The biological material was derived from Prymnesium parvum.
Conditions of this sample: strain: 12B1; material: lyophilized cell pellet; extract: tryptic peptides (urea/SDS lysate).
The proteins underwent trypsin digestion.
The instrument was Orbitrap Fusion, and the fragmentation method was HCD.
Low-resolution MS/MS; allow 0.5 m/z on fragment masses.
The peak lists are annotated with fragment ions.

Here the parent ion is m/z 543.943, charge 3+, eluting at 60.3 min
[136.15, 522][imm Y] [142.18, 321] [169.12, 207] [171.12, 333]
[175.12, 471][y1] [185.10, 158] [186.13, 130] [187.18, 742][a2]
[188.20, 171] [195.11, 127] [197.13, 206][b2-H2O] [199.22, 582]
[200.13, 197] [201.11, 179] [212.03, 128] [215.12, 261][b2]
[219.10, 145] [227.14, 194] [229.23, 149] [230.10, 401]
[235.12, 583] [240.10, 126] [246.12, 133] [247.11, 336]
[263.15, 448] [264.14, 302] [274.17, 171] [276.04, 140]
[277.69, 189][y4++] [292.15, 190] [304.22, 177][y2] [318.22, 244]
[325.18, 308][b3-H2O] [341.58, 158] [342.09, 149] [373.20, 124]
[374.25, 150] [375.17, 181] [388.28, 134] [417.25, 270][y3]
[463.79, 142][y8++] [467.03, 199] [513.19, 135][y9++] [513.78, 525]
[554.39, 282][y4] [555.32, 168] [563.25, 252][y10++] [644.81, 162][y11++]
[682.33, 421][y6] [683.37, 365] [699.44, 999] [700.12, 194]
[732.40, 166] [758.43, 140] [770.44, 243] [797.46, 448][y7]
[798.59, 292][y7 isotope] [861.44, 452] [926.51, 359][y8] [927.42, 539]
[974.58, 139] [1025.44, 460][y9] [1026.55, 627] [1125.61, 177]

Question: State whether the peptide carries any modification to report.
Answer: No, nothing to report.

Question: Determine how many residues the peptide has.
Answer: 14 residues.

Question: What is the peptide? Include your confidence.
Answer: LTQYVVEDGAHLER
Probability correct: 0.99
Also possible: n/a

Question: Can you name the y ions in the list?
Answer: y1, y2, y3, y4, y6, y7, y8, y9, y10 and y11.

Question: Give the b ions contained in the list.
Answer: b2.

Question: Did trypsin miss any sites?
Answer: None were missed.

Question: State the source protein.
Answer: Acetyl-CoA carboxylase (AB1Y20_000719, A0AB34K683), residues 662 to 675.